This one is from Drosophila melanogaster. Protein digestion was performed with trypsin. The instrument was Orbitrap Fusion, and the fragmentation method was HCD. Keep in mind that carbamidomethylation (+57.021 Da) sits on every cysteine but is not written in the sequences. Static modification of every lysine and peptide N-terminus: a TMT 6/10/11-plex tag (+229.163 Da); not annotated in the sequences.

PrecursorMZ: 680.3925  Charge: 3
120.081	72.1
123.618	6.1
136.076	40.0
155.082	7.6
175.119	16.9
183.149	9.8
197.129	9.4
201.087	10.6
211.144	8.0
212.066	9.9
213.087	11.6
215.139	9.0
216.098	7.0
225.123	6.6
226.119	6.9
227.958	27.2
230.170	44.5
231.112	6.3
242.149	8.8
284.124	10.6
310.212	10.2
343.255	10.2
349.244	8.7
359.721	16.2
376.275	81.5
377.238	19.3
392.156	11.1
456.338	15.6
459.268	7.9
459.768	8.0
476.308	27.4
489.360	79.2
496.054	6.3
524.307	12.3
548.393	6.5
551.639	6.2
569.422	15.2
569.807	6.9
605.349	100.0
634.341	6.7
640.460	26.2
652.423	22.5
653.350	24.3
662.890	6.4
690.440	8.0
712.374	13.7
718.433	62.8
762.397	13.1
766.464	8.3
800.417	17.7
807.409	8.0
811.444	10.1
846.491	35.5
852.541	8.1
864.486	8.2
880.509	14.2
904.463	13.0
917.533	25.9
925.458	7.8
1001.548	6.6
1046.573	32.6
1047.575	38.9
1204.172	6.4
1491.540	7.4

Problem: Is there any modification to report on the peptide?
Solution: No, nothing to report.

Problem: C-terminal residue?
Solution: The residue is lysine (K).

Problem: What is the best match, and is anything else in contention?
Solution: FVELQAEINNYLK [very high, 99%]

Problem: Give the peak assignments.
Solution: {"immonium F": 120.081, "immonium Y": 136.076, "AE internal": 201.087, "intact tag": 230.170, "LQ internal": 242.149, "a1": 349.244, "y1": 376.275, "b1": 377.238, "NNY internal": 392.156, "b2": 476.308, "y2": 489.360, "b3": 605.349, "y3": 652.423, "a4": 690.440, "b4": 718.433, "y4": 766.464, "b5": 846.491, "y5": 880.509, "b6": 917.533, "b7": 1046.573, "b7+i": 1047.575}